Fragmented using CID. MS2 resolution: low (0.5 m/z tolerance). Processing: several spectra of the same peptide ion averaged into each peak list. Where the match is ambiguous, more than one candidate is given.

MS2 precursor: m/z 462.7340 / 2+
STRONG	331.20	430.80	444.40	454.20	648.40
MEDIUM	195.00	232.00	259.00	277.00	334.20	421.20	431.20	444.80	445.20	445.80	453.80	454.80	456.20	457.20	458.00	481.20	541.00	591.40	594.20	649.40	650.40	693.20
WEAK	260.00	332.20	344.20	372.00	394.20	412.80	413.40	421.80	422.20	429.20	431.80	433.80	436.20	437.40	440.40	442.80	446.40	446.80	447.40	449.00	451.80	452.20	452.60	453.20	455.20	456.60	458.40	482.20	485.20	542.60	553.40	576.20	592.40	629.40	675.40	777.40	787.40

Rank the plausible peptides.
M[Oxidation]EGFLVGR [0.99]

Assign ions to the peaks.
y2 at 232.00, b2-H2O at 259.00, b2 at 277.00, y3 at 331.20, b3 at 334.20, y4 at 444.40, prec-H2O++ at 454.20, b4 at 481.20, y5 at 591.40, y5 iso1 at 592.40, b5 at 594.20, y6 at 648.40, y6 iso1 at 649.40, y7 at 777.40

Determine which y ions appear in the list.
y2, y3, y4, y5, y6 and y7.